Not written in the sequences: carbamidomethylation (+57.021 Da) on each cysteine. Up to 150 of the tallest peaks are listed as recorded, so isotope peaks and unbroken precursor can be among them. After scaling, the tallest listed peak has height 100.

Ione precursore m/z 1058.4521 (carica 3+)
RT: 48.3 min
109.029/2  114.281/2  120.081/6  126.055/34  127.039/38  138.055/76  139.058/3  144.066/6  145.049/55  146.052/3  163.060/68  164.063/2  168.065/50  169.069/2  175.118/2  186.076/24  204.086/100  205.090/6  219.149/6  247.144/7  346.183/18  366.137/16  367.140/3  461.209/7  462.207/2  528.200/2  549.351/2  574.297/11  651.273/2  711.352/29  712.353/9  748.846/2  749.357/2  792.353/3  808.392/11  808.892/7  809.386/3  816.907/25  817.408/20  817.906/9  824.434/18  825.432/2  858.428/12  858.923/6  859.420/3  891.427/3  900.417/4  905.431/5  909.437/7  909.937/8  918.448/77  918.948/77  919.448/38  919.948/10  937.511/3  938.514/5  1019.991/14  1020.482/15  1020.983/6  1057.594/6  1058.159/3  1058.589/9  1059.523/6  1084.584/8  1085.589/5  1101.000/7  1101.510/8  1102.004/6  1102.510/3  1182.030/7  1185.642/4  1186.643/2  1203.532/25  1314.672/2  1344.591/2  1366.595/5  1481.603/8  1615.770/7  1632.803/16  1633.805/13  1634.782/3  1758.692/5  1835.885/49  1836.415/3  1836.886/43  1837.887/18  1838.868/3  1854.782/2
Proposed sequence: FGN[Glycan:HexNAc2Hex7]ETFIIHLDNGR (high, 90%)
Mods: an N-glycan of composition HexNAc2Hex7 on N3
Error: +0.1 ppm
Intensity explained: 68%
Source protein: Extracellular serine/threonine protein kinase FAM20C (FAM20C, Q8IXL6)
Peak assignments: 120.081 immonium F, 138.055 oxonium HexNAc fragment, 139.058 oxonium HexNAc fragment isotope, 144.066 oxonium HexNAc fragment, 168.065 oxonium HexNAc-2H2O, 169.069 oxonium HexNAc-2H2O isotope, 175.118 y1, 186.076 oxonium HexNAc-H2O, 204.086 oxonium HexNAc, 205.090 oxonium HexNAc isotope, 346.183 y3, 366.137 oxonium HexHexNAc, 367.140 oxonium HexHexNAc isotope, 461.209 y4, 574.297 y5, 711.352 y6, 712.353 y6 isotope, 792.353 b7-NH3, 816.907 Y0++, 817.408 Y0++ isotope, 817.906 Y0++ 2nd isotope, 824.434 y7, 825.432 y7 isotope, 905.431 b8-NH3, 918.448 Y1++, 918.948 Y1++ isotope, 919.448 Y1++ 2nd isotope, 919.948 Y1++ 3rd isotope, 937.511 y8, 1019.991 Y2++, 1084.584 y9, 1085.589 y9 isotope, 1101.000 Y3++, 1101.510 Y3++ isotope, 1102.004 Y3++ 2nd isotope, 1102.510 Y3++ 3rd isotope, 1182.030 Y4++, 1185.642 y10, 1186.643 y10 isotope, 1314.672 y11, 1632.803 Y0, 1633.805 Y0 isotope, 1835.885 Y1, 1836.886 Y1 isotope, 1837.887 Y1 2nd isotope

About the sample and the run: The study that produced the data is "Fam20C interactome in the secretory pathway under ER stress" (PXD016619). This sample is of Homo sapiens origin. Anti-FLAG immunoprecipitation from HepG2 lysates, SDS-PAGE, in-gel trypsin digestion; nano-LC on C18 column, Q Exactive, data-dependent top-20 HCD, positive mode. Experimental condition: strain: HepG2; material: cells; genotype: FLAG-tagged Fam20C overexpression; extract: anti-FLAG immunoprecipitation, in-gel digest. The peptides come from proteins digested with trypsin. Mass spectrometer Q Exactive, fragmentation HCD.